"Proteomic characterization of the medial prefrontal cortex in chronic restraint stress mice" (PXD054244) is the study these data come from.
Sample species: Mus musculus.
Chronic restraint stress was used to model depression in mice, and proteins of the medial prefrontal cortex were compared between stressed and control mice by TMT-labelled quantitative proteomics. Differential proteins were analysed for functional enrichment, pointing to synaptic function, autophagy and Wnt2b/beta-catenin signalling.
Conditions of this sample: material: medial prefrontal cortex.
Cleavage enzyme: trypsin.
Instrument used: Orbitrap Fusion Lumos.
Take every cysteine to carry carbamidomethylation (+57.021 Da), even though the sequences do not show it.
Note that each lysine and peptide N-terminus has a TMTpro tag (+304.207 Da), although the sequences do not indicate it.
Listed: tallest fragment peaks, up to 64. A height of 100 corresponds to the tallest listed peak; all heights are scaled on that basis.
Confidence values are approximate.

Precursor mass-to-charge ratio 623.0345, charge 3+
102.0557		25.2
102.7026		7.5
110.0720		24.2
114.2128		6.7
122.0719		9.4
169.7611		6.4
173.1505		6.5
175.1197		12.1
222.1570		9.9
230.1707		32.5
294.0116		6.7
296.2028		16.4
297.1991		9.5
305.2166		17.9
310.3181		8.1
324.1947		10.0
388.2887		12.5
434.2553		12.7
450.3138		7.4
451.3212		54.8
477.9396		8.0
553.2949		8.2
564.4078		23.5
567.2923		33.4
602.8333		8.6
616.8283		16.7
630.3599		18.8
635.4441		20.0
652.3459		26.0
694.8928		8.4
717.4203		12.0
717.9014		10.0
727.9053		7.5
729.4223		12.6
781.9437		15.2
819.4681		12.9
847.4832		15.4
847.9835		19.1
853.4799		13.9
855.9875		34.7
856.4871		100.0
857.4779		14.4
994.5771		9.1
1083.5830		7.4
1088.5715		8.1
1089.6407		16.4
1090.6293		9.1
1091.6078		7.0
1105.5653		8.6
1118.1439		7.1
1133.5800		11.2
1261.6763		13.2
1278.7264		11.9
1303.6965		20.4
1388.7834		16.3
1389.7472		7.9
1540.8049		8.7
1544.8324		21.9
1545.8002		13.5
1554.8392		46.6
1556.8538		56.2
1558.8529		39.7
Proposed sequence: EGRVEEEVALK
Match confidence: near certain, 99%
Also possible: n/a
PTMs: only the fixed ones
Chemical formula: C69[13C]14H141N17[15N]4O26
Share of listed intensity explained: 31%
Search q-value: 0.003
Protein: Serine/threonine-protein phosphatase 2B catalytic subunit gamma isoform (Ppp3cc, P48455)
Precursor neutral mass: 1866.082 Da
Fragment annotation: 102.0557 [Imm-E], 305.2166 [whole tag], 324.1947 [b3++], 434.2553 [b1+], 451.3212 [y1+], 564.4078 [y2+], 567.2923 [b7++], 616.8283 [b8++], 630.3599 [b3-NH3+], 635.4441 [y3+], 652.3459 [b9++], 717.4203 [y10++], 729.4223 [b4-NH3+], 857.4779 [b5-H2O+], 1133.5800 [b7+], 1303.6965 [b9+]